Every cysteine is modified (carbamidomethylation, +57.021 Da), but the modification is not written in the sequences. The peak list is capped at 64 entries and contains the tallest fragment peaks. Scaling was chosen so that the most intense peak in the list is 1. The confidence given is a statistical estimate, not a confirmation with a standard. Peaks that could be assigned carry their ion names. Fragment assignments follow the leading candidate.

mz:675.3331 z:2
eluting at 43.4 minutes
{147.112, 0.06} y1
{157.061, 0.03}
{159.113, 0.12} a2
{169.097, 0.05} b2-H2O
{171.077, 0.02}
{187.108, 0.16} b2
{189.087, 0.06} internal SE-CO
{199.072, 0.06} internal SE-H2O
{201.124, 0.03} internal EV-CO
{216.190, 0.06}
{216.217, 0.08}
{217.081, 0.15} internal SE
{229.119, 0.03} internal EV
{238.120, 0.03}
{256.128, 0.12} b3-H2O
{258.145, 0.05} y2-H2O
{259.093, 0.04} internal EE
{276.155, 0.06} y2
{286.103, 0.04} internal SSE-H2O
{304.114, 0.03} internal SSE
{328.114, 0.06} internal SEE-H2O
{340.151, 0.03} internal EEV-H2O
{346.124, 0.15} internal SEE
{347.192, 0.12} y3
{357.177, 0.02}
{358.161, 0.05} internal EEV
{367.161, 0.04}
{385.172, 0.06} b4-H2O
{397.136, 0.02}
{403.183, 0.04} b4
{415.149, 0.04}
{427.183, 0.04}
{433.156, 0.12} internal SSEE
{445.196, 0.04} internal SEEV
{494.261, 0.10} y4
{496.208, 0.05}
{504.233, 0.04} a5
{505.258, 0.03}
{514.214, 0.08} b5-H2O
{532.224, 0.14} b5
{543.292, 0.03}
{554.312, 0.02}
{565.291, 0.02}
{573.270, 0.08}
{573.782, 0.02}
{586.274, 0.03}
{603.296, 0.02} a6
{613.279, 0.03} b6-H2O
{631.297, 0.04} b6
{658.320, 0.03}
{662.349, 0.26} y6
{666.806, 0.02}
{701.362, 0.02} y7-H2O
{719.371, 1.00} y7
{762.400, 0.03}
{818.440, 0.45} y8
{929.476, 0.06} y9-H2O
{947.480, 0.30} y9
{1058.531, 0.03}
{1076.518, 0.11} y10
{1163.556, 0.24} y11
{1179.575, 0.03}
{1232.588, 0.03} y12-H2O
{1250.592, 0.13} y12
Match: VSSEEVGPAFAEK (0.99)
Modified residues: none
Chemical formula: C59H92N14O22
Calculated monoisotopic mass: 1348.6511 Da
Error: +0.4 ppm
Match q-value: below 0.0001
Protein: G protein regulated inducer of neurite outgrowth 1 (GPRIN1, F1N748)
Taxon: Bos taurus
Observed mass: 1348.652 Da

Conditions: Sample source (organism): Bos taurus. Protein cleavage by trypsin. The mass spectrometer used was Q Exactive HF, with HCD as the fragmentation method.